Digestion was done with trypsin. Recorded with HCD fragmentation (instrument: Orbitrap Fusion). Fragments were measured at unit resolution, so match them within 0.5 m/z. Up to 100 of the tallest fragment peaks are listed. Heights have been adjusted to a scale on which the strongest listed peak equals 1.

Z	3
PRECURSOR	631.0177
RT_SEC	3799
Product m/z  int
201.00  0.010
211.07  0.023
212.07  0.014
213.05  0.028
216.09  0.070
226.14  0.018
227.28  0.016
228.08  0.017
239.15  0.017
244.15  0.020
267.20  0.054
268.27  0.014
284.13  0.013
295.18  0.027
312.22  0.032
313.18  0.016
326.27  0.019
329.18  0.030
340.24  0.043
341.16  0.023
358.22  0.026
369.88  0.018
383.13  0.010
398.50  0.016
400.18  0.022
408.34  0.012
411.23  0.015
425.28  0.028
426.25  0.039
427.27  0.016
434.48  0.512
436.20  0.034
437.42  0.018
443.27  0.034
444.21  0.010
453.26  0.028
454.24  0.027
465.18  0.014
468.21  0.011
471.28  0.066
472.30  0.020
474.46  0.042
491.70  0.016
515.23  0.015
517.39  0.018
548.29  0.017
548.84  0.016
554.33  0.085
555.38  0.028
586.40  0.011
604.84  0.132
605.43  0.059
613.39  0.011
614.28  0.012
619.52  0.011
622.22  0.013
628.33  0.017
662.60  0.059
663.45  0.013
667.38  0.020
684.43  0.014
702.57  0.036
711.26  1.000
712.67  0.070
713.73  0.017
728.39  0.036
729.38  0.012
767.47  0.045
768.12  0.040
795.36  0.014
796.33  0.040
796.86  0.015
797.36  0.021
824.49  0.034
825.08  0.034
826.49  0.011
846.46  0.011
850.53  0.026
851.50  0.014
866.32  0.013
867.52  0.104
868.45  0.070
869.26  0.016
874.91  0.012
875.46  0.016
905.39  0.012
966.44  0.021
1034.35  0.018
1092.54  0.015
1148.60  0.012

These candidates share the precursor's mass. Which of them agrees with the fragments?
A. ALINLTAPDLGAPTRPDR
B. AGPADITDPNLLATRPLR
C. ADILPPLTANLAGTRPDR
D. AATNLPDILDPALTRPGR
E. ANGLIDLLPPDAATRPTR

D, namely AATNLPDILDPALTRPGR.

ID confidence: near certain, 99%
Matched peaks:
216.09	a3
312.22	y3-17
329.18	y3
340.24	b4-18
358.22	b4
434.48	y8^2+
453.26	b5-18
471.28	b5
472.30	b5 M+1
604.84	y11^2+
662.60	y12^2+
711.26	y13^2+
767.47	y14^2+
796.33	b8
824.49	y15^2+
867.52	y8
868.45	y8 M+1